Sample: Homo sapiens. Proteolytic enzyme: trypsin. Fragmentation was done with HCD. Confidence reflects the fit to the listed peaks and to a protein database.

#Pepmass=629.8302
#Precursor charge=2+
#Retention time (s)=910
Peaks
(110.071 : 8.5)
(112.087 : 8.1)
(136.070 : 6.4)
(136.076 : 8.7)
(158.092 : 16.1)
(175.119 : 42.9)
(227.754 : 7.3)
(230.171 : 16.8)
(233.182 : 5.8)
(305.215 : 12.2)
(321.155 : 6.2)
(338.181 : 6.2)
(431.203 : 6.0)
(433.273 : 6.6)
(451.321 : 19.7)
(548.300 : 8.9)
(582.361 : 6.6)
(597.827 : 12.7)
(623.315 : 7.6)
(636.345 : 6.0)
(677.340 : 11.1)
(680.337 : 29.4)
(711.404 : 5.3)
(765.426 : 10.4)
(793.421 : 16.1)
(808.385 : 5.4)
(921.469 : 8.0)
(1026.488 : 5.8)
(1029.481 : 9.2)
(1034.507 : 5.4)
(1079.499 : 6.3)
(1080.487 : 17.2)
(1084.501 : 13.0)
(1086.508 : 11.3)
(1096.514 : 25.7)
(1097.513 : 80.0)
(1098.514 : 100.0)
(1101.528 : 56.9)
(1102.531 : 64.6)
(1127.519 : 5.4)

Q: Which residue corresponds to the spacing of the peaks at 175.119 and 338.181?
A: Taking the difference yields 163.062, in agreement with tyrosine (Y), residue mass 163.063.

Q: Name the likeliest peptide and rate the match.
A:
1) (+304.21)-GTC(+57.02)GIQYR - very high

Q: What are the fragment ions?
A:
imm R-17: 112.087
imm Y: 136.076
y1-17: 158.092
y1: 175.119
cleaved tag: 305.215
y2-17: 321.155
y2: 338.181
b3: 623.315
y5: 636.345
b4: 680.337
a5: 765.426
b5: 793.421
b6: 921.469